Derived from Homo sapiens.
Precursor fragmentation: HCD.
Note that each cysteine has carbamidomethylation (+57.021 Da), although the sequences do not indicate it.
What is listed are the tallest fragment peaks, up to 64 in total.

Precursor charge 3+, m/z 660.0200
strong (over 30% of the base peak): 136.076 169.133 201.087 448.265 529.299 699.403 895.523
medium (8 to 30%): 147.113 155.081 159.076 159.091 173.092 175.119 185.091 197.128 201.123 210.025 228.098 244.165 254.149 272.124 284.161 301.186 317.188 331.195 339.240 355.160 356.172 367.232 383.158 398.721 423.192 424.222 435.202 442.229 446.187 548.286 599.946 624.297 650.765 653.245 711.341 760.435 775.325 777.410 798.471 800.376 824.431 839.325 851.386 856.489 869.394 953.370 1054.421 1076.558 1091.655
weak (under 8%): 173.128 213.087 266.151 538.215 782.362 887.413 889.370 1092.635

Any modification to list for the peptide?
None to report.

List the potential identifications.
AEASSPVSASPVPVGIPTSPK
Assignment confidence: high

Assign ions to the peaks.
147.113 y1, 244.165 y2, 331.195 y3, 529.299 y5, 699.403 y7, 798.471 y8, 895.523 y9, 448.265 y9 2+, 201.087 b2, 272.124 b3, 446.187 b5, 800.376 b9, 887.413 b10, 624.297 b7-H2O, 782.362 b9-H2O, 869.394 b10-H2O, 173.092 a2, 159.076 internal-AS, 169.133 internal-PV-CO, 185.091 internal-SP, 197.128 internal-PV, 254.149 internal-PVG, 266.151 internal-SPV-H2O, 284.161 internal-SPV, 367.232 internal-PVGI, 442.229 internal-PVSAS

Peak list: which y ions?
y1, y2, y3, y5, y7, y8 and y9.

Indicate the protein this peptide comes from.
Synaptopodin-2 (SYNPO2, Q9UMS6), residues 1038 to 1058.

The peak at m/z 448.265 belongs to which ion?
For m/z 448.265, the assignment is y9 2+: the last 9 residues (PVGIPTSPK), charge 2+.